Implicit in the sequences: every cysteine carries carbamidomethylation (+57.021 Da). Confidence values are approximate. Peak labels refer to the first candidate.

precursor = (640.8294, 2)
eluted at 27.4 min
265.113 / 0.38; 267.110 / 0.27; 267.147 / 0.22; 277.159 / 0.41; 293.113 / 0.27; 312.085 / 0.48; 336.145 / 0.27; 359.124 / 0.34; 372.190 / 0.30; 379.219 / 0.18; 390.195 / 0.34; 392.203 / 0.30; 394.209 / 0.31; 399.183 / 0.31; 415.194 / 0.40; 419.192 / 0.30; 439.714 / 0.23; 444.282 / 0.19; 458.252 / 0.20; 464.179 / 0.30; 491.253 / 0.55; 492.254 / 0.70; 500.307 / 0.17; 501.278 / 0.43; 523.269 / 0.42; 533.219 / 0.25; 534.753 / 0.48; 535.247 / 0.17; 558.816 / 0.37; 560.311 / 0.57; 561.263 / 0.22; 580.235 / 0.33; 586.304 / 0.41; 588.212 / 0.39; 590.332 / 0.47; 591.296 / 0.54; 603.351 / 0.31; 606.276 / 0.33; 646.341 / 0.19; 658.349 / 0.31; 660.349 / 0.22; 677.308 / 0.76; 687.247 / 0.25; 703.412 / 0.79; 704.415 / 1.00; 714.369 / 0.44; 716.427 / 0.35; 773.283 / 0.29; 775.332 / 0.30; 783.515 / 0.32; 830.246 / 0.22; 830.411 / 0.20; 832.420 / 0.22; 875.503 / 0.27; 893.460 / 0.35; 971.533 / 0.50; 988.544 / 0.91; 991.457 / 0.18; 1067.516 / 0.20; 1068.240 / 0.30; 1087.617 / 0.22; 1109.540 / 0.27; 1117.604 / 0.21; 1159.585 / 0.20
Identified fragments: 265.113 -> a2, 293.113 -> b2, 491.253 -> y5, 590.332 -> y6, 703.412 -> y7, 971.533 -> y10-NH3, 988.544 -> y10, 1117.604 -> y11
Sequence: YEN[Deamidated]GILVSGATR, possible, 60%

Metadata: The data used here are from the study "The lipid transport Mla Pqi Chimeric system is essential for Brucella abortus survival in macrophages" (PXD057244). This one is from Brucella abortus. Peptides were produced with trypsin as the protease. The instrument in this experiment was timsTOF Pro.